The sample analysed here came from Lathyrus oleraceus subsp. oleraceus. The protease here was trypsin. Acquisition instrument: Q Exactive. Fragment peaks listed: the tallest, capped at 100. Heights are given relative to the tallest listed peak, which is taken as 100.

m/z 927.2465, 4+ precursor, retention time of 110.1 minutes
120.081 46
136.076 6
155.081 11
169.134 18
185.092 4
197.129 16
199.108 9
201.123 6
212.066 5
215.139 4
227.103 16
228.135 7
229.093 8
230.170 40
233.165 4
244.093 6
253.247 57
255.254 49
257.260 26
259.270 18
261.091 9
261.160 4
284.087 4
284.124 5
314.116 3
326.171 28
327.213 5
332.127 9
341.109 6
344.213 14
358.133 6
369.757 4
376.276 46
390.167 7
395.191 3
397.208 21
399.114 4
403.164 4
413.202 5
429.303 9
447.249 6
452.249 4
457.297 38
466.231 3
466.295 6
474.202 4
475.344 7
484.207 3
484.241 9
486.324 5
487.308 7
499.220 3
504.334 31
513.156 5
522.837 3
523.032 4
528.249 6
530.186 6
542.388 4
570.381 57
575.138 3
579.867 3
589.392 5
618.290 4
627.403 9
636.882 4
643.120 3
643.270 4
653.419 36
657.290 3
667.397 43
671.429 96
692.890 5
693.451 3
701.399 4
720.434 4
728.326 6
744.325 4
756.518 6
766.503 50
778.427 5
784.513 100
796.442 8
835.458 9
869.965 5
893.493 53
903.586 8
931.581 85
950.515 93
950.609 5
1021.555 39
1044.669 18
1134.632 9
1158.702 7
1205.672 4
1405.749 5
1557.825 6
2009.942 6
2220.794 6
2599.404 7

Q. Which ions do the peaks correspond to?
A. 376.276 y1, 504.334 y2, 667.397 y3, 796.442 y4, 893.493 y5, 447.249 y5^2, 950.515 y6, 1021.555 y7, 1134.632 y8, 1205.672 y9, 1405.749 y11, 344.213 b1, 457.297 b2, 570.381 b3, 671.429 b4, 784.513 b5, 931.581 b6, 1044.669 b7, 1158.702 b8, 486.324 y2-H2O, 487.308 y2-NH3, 778.427 y4-H2O, 653.419 b4-H2O, 766.503 b5-H2O, 429.303 a2, 542.388 a3, 756.518 a5, 903.586 a6, 155.081 internal GP, 169.134 internal PV-CO, 185.092 internal SP, 197.129 internal PV, 199.108 internal PE-CO, 201.123 internal IS, 215.139 internal LT, 227.103 internal PE, 228.135 internal LN, 229.093 internal NN, 233.165 internal LF-CO, 244.093 internal NE, 261.091 internal ME, 261.160 internal LF, 284.124 internal GPE, 314.116 internal EAM-H2O, 326.171 internal PVE, 332.127 internal EAM, 358.133 internal NNE, 390.167 internal PEY, 397.208 internal PVEA, 403.164 internal AMEA, 413.202 internal DISP, 528.249 internal PVEAM, 657.290 internal PVEAME, 120.081 Imm-F, 136.076 Imm-Y, 230.170 whole tag

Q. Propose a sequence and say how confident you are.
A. {"(+229.16)-NLLTLFLNNEGDISPVEAMEAAIAGPEYQK(+229.16)": 0.99}

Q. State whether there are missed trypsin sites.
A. Zero.